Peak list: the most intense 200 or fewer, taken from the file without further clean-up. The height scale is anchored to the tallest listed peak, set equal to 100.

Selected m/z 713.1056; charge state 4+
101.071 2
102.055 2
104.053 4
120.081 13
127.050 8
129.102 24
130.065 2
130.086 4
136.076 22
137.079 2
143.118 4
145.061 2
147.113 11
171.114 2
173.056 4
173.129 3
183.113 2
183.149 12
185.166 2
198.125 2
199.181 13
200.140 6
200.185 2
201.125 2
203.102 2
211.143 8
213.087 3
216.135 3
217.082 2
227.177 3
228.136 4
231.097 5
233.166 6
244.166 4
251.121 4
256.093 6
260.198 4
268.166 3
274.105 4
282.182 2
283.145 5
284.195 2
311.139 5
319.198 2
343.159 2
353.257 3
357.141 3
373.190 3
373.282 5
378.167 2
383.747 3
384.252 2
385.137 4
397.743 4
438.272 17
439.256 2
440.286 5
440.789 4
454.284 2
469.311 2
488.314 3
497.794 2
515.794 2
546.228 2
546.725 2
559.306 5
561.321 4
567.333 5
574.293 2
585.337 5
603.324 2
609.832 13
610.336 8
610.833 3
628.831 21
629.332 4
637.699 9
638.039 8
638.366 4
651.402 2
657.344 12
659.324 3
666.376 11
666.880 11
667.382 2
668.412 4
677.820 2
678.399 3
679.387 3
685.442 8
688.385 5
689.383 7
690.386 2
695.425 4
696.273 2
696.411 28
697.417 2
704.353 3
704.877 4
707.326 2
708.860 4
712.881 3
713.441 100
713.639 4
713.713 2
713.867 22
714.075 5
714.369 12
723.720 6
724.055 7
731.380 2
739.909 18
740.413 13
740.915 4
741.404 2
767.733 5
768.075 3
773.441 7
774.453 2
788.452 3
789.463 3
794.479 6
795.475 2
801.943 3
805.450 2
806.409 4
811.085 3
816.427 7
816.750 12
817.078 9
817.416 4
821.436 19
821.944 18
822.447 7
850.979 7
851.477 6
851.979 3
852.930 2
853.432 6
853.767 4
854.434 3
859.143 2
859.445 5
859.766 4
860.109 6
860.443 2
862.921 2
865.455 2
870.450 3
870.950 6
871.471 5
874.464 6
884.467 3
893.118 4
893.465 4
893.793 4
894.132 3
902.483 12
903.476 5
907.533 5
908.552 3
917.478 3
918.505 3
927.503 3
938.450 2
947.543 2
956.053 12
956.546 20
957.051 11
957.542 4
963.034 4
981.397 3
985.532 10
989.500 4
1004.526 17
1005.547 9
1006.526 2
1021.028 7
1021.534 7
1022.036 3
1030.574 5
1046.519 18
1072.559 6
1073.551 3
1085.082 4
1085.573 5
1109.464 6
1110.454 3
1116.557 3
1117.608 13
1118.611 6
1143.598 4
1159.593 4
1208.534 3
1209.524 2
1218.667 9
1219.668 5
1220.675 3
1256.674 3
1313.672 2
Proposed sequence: GDTEFMKGDQVYFITSKEGLDDLLK, probability 99%
Modified residues: none
Elemental formula: C127H197N29O43S
Theoretical neutral mass: 2848.3841 Da
Precursor error: +3.2 ppm
Matched intensity: 33%
Protein's organism: Cellulophaga lytica
Neutral mass: 2848.393 Da
Ions assigned:
101.071,immonium Q
102.055,immonium E
104.053,immonium M
120.081,immonium F
129.102,y(1)-H2O+
130.086,y(1)-NH3+
136.076,immonium Y
137.079,immonium Y isotope
145.061,a(2)+
147.113,y(1)+
173.056,b(2)+
256.093,b(3)-H2O+
260.198,y(2)+
274.105,b(3)+
373.282,y(3)+
378.167,internal-TEF
385.137,b(4)-H2O+
488.314,y(4)+
515.794,y(9)++
546.228,b(10)-H2O++
546.725,b(10)-NH3++
559.306,y(10)++
585.337,y(5)-H2O+
603.324,y(5)+
609.832,y(11)++
610.336,y(11)++ isotope
610.833,y(11)++ 2nd isotope
666.376,y(12)++
666.880,y(12)++ isotope
667.382,y(12)++ 2nd isotope
708.860,parent-NH3++++
723.720,y(19)+++
724.055,y(19)+++ isotope
739.909,y(13)++
740.413,y(13)++ isotope
740.915,y(13)++ 2nd isotope
773.441,y(7)+
816.427,y(21)+++
821.436,y(14)++
821.944,y(14)++ isotope
822.447,y(14)++ 2nd isotope
859.445,y(22)+++
884.467,y(8)-H2O+
893.118,y(23)+++
902.483,y(8)+
981.397,b(9)+
1021.028,y(18)++
1021.534,y(18)++ isotope
1022.036,y(18)++ 2nd isotope
1030.574,y(9)+
1085.082,y(19)++
1109.464,b(10)+
1117.608,y(10)+
1118.611,y(10)+ isotope
1208.534,b(11)+
1218.667,y(11)+
1219.668,y(11)+ isotope
1220.675,y(11)+ 2nd isotope
Looks chimeric with: LGPIGDWGLEIEK, 2+, precursor 713.88. Ions: b(2)+ 171.114, b(3)+ 268.166, b(5)+ 438.272, y(6)+ 688.385, y(7)+ 874.464, y(8)+ 989.500, y(9)+ 1046.519, y(12)+ 1313.672

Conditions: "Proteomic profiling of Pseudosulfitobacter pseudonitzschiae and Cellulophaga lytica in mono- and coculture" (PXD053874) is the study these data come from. Species listed for the study: Cellulophaga lytica and Pseudosulfitobacter pseudonitzschiae. Recorded for this sample: material: cells from agar colonies; medium: RMAR agar (1.2% agar). The protein sample was treated with trypsin for digestion. Instrument used: Orbitrap Exploris 480. Fragmentation used: HCD.